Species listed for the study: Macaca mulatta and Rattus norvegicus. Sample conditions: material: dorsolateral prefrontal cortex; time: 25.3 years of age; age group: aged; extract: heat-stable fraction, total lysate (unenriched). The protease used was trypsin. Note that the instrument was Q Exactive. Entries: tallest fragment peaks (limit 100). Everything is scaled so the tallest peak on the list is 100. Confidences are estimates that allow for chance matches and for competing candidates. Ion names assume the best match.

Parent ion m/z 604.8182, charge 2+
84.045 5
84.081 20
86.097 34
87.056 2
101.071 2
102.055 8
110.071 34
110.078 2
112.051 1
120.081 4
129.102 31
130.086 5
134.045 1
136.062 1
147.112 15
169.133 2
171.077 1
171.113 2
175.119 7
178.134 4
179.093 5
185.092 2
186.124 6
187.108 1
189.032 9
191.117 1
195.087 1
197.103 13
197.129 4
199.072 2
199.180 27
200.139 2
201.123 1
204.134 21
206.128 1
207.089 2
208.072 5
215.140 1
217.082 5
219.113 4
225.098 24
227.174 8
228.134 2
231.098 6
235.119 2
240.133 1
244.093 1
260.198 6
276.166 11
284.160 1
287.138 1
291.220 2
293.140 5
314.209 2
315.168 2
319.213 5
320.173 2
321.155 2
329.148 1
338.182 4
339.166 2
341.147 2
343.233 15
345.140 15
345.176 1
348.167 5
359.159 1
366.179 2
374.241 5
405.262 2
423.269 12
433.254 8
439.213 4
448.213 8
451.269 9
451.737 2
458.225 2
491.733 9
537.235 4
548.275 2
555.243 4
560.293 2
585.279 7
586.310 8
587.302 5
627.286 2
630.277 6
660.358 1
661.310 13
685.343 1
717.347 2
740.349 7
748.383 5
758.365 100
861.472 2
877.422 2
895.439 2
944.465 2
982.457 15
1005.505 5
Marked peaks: 147.112 y1+, 204.134 y2+, 661.310 y7+, 758.365 y8+, 895.439 y9+, 448.213 y9++, 982.457 y10+, 491.733 y10++, 548.275 y11++, 227.174 b2+, 314.209 b3+, 451.269 b4+, 1005.505 b10+, 129.102 y1-H2O+, 130.086 y1-NH3+, 186.124 y2-H2O+, 187.108 y2-NH3+, 315.168 y3-H2O+, 740.349 y8-H2O+, 877.422 y9-H2O+, 439.213 y9-H2O++, 433.254 b4-H2O+, 199.180 a2+, 423.269 a4+, 185.092 int PS, 197.103 int SH-CO, 199.072 int SE-H2O, 201.123 int IS, 207.089 int SH-H2O, 217.082 int SE, 225.098 int SH, 235.119 int HP, 320.173 int ISH-H2O, 338.182 int ISH, 339.166 int PGPS, 555.243 int PGPSSE, 84.045 Imm-E-H2O, 84.081 Imm-K-NH3, 86.097 Imm-L/I, 102.055 Imm-E, 110.071 Imm-H
Peptide call: IISHPGPSSEGK [almost certain]
Mods: none | Formula: C52H85N15O18 | Calculated monoisotopic mass: 1207.6197 Da | Error: +1.8 ppm | Cleavages seen: 7 of 11 | Precursor neutral mass: 1207.622 Da | Stretches of unproven order: G6-E10